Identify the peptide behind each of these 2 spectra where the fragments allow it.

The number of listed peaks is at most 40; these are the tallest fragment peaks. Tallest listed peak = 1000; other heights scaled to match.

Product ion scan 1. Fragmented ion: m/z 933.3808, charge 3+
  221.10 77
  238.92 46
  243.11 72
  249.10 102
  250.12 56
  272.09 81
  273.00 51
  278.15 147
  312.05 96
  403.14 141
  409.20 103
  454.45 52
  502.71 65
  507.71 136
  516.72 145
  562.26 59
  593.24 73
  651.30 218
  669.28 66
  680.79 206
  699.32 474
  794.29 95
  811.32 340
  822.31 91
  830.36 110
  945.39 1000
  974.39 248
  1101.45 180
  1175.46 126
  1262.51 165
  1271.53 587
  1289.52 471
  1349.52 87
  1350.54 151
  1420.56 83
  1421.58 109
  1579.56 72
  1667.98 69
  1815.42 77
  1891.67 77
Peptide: FER[Deamidated]QHMDSSTSAASSSNYC[Carbamidomethyl]NQMMK (confidence 75%) or FERQ[Deamidated]HMDSSTSAASSSNYC[Carbamidomethyl]NQMMK (confidence 25%)
Neutral mass: 2797.121 Da
Labelled peaks, assuming the first:
- 243.11: NQ internal
- 278.15: y2
- 409.20: y3
- 507.71: b8-H2O^2
- 516.72: b8^2
- 562.26: b4
- 651.30: y5
- 680.79: b12-H2O^2
- 699.32: b5
- 794.29: y6-NH3
- 811.32: y6
- 830.36: b6
- 945.39: b7
- 974.39: y7
- 1101.45: b9-H2O
- 1175.46: y9
- 1262.51: y10
- 1289.52: b11-H2O
- 1349.52: y11
- 1420.56: y12

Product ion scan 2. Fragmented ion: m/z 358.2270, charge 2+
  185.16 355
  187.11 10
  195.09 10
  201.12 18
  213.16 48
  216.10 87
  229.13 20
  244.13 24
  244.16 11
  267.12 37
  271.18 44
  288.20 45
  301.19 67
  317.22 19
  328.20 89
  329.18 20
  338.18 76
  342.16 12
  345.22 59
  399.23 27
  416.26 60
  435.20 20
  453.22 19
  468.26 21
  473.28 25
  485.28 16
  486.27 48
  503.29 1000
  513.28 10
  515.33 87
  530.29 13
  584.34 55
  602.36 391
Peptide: LVSVAAR (confidence 45%) or IVSVAAR (confidence 45%)
Neutral mass: 714.439 Da
Labelled peaks, assuming the first:
- 185.16: a2
- 187.11: VS internal
- 213.16: b2
- 229.13: y2-NH3
- 329.18: SVAA internal
- 399.23: y4-NH3
- 416.26: y4
- 485.28: y5-H2O
- 486.27: y5-NH3
- 503.29: y5
- 584.34: y6-H2O
- 602.36: y6

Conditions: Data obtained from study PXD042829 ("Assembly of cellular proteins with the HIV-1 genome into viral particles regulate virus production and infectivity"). Source organism: Homo sapiens. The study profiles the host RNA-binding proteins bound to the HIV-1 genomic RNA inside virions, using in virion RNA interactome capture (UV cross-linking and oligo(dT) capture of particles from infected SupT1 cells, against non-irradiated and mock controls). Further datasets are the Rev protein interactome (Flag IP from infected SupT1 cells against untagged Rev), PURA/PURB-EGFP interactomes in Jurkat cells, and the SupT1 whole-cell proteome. Proteins were proteolysed with trypsin. Acquired on Q Exactive. These are deconvoluted peaks, so an ion of higher charge, the precursor included, can appear at its 1+ m/z.